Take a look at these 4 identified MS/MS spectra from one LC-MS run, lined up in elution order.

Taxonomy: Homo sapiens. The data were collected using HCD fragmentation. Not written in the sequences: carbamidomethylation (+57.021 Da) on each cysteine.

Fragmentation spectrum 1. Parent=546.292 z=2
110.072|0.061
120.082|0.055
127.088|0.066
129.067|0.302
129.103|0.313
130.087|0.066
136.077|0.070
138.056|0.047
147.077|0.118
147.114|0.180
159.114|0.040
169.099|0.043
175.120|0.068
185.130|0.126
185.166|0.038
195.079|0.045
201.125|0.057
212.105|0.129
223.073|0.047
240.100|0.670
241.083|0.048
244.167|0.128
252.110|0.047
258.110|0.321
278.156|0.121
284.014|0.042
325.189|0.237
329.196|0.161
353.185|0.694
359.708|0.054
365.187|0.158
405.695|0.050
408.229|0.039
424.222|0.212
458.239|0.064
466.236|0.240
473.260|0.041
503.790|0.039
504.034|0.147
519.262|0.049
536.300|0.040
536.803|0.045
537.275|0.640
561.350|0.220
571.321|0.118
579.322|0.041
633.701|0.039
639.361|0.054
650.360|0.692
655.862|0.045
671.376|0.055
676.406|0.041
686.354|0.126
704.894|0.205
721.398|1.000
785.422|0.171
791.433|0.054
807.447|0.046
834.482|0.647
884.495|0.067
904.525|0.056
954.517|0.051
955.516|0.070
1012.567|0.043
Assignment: EQLALATSMK
Chance of being right: 0.90
Precursor neutral mass: 1090.569 Da
Peak assignments:
129.103 y1-H2O
130.087 y1-NH3
147.114 y1
185.130 internal LA
240.100 b2-H2O
241.083 b2-NH3
258.110 b2
278.156 y2
353.185 b3-H2O
365.187 y3
424.222 b4-H2O
466.236 y4
473.260 y9-NH3++
519.262 y5-H2O
537.275 y5
650.360 y6
721.398 y7
834.482 y8

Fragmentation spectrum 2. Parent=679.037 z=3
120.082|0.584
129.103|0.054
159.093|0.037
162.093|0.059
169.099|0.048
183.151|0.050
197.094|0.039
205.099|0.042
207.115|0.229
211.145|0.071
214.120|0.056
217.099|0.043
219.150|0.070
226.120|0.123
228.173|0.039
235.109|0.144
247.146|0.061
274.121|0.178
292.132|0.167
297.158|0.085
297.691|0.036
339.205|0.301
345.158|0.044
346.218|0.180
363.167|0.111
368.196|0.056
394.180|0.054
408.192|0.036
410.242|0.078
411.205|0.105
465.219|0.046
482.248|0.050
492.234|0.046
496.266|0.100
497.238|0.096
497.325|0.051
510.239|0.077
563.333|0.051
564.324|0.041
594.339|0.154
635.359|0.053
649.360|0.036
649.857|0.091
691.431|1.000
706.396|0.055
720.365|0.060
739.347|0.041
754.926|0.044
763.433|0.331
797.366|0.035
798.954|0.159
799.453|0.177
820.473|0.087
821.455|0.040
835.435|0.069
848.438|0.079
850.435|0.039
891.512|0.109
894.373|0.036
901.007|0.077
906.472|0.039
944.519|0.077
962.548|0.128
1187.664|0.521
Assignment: FSGFAPLQPQAAEPPPRPK
Chance of being right: 0.99
Precursor neutral mass: 2034.089 Da
Peak assignments:
120.082 imm F
129.103 y1-H2O
169.099 internal AP
183.151 internal PL-CO
205.099 internal GF
207.115 a2
211.145 internal PL
217.099 b2-H2O
226.120 internal QP
235.109 b2
274.121 b3-H2O
292.132 b3
297.158 internal PQA
297.691 y5++
339.205 internal PLQ
346.218 y6++
363.167 internal SGFA
368.196 internal PQAA
410.242 internal APLQ
492.234 b5-H2O
497.238 internal PQAAE
497.325 y4
510.239 b5
594.339 y11++
635.359 internal PLQPQA
649.360 y12-H2O++
649.857 y12-NH3++
691.431 y6
706.396 y13-NH3++
754.926 y14-NH3++
763.433 y14++
798.954 y15++
799.453 y15++ M+1
820.473 y7
848.438 b8
891.512 y8
901.007 y17++
944.519 y18++
962.548 y9
1187.664 y11

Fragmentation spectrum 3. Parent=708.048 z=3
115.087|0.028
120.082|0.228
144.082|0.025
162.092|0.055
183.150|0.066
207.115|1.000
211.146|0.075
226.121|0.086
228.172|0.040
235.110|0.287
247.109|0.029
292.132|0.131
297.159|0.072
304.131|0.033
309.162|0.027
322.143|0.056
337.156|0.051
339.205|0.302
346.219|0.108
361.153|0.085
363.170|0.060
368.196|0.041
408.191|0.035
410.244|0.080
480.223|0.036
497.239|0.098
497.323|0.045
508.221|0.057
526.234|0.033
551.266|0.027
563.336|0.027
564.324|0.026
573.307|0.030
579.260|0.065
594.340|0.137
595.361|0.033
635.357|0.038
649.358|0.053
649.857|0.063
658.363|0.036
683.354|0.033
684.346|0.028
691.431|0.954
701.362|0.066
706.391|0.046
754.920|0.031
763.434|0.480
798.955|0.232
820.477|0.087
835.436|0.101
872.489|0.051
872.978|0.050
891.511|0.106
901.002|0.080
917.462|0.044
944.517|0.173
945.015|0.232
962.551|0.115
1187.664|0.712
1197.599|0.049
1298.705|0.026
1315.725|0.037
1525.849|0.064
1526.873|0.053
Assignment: SFSGFAPLQPQAAEPPPRPK
Chance of being right: 0.99
Precursor neutral mass: 2121.122 Da
Peak assignments:
120.082 imm F
183.150 internal PL-CO
207.115 a2
211.146 internal PL
226.121 internal QP
235.110 b2
292.132 internal FSG
297.159 internal PQA
304.131 b3-H2O
322.143 b3
339.205 internal PLQ
346.219 y6++
361.153 b4-H2O
363.170 internal SGFA
368.196 internal PQAA
410.244 internal APLQ
497.239 internal PQAAE
497.323 y4
508.221 b5-H2O
526.234 b5
579.260 b6-H2O
594.340 y11++
635.357 internal PLQPQA
649.358 y12-H2O++
649.857 y12-NH3++
658.363 y12++
691.431 y6
706.391 y13-NH3++
754.920 y14-NH3++
763.434 y14++
798.955 y15++
820.477 y7
872.489 y16++
891.511 y8
901.002 y17++
917.462 b9-H2O
944.517 y18++
945.015 y18++ M+1
962.551 y9
1187.664 y11
1298.705 y12-NH3
1315.725 y12
1525.849 y14

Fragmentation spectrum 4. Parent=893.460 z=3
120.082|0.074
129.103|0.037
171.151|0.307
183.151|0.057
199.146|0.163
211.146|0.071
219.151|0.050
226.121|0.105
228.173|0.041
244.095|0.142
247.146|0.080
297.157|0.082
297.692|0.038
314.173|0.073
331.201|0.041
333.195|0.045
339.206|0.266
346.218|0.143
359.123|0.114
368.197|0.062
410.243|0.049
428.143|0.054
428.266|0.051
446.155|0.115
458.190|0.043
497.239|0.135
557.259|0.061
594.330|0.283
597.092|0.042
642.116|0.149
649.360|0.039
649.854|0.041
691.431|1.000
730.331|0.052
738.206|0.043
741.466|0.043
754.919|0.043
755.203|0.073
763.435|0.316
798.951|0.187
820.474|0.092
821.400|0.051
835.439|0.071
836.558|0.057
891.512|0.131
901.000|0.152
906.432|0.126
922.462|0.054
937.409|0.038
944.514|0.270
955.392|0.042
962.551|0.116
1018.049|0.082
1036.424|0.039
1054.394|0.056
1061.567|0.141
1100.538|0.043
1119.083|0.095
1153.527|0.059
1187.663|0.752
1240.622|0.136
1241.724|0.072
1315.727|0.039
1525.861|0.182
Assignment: VVDQDSFSGFAPLQPQAAEPPPRPK
Chance of being right: 0.90
Precursor neutral mass: 2677.358 Da
Peak assignments:
120.082 imm F
129.103 y1-H2O
171.151 a2
183.151 internal PL-CO
199.146 b2
211.146 internal PL
226.121 internal QP
244.095 internal DQ
297.157 internal PQA
297.692 y5++
314.173 b3
339.206 internal PLQ
346.218 y6++
359.123 internal DQD
368.197 internal PQAA
410.243 internal APLQ
446.155 internal DQDS
458.190 internal VDQD
497.239 internal PQAAE
557.259 b5
594.330 y11++
649.360 y12-H2O++
649.854 y12-NH3++
691.431 y6
754.919 y14-NH3++
763.435 y14++
798.951 y15++
820.474 y7
891.512 y8
901.000 y17++
944.514 y18++
962.551 y9
1018.049 y19++
1061.567 y20++
1119.083 y21++
1153.527 b11
1187.663 y11
1240.622 y23++
1315.727 y12
1525.861 y14